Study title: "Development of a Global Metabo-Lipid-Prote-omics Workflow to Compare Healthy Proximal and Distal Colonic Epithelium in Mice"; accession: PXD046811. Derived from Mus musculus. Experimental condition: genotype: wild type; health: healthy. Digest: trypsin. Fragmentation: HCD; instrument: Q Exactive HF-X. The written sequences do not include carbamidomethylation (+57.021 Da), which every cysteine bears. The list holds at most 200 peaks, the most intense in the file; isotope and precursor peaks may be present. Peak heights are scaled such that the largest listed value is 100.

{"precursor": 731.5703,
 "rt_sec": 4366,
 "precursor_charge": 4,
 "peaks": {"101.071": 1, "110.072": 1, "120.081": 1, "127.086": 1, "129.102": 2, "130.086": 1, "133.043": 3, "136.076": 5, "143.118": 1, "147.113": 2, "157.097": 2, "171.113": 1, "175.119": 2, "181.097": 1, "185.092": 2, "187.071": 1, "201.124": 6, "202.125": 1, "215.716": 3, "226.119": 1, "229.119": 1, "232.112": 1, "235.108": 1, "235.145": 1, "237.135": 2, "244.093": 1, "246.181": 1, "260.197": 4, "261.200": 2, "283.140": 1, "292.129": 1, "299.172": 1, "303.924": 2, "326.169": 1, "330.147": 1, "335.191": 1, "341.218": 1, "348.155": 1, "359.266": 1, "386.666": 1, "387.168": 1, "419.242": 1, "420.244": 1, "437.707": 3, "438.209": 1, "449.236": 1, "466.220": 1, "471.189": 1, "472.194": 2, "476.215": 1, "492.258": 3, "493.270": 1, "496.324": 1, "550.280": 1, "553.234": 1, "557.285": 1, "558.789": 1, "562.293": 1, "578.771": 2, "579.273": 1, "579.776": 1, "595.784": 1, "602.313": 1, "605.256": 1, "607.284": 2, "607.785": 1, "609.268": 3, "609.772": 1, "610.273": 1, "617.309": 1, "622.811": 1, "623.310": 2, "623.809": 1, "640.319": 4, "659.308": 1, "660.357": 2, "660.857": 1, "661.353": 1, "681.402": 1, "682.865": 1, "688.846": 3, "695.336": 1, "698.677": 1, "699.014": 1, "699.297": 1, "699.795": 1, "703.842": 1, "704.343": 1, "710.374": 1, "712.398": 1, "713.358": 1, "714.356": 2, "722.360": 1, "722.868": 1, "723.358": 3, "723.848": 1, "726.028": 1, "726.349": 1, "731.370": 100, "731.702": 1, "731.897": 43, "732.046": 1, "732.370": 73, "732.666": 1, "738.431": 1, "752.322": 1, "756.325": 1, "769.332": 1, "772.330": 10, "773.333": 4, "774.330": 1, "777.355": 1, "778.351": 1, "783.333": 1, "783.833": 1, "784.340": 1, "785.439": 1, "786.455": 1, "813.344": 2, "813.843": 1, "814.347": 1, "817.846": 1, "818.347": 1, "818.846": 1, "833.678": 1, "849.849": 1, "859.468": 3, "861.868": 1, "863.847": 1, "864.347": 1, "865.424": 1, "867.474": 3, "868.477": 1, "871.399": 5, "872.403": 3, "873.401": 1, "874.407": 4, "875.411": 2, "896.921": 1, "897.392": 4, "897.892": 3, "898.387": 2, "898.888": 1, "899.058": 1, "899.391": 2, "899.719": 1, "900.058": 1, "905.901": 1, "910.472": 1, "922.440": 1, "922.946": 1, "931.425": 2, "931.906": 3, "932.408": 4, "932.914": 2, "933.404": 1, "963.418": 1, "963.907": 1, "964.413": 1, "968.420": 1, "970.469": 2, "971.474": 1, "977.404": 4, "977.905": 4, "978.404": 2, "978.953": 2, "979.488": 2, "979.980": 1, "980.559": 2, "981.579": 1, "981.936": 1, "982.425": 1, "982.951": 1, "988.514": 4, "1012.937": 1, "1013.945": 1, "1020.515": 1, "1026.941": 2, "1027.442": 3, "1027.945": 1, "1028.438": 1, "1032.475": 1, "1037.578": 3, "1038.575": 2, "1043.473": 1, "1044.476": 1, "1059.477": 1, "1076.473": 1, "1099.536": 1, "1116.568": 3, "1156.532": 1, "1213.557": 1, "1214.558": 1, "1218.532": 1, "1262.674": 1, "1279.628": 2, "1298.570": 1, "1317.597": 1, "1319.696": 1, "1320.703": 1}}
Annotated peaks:
imm(H): 110.072
y1-18: 129.102
y1-17: 130.086
imm(C(cam)): 133.043
imm(Y): 136.076
y1: 147.113
a2: 201.124
a2 iso1: 202.125
b2: 229.119
b3: 326.169
y3: 335.191
y6^2: 386.666
y6^2 iso1: 387.168
y4: 449.236
b5: 562.293
y5: 609.268
y5 iso1: 610.273
y6: 772.330
y6 iso1: 773.333
y6 iso2: 774.330
b14^2: 813.344
b14^2 iso1: 813.843
b14^2 iso2: 814.347
y21^3: 833.678
b15^2: 861.868
y7: 871.399
y7 iso1: 872.403
y7 iso2: 873.401
b16^2: 897.392
b16^2 iso1: 897.892
b16^2 iso2: 898.387
b16^2 iso3: 898.888
y23^3: 899.058
y23^3 iso1: 899.391
y23^3 iso2: 899.719
y23^3 iso3: 900.058
y16-18^2: 931.906
y16-18^2 iso1: 932.408
y16-18^2 iso2: 932.914
y8: 970.469
y8 iso1: 971.474
b17^2: 977.404
b17^2 iso1: 977.905
b17^2 iso2: 978.404
b18^2: 1026.941
b18^2 iso1: 1027.442
b18^2 iso2: 1027.945
b18^2 iso3: 1028.438
b9: 1043.473
b9 iso1: 1044.476
b19^2: 1076.473
Proposed peptides:
* DLPVHACSYCGIHDPACVVYCNTSK	90%
PTMs: only the fixed ones
Formula: C123H187N35O40S4
Monoisotopic mass: 2922.2557 Da
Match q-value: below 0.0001
Species: Mus musculus
Precursor neutral mass: 2922.252 Da
Likely co-fragmented peptide: SPYQEFTDHLVK [z=2] - b2 185.092, y2 246.181, b3 348.155, y3 359.266, b4 476.215, y4 496.324, b5 605.256, y6 712.398, b6 752.322, y7 859.468, y8 988.514, y9 1116.568, y10 1279.628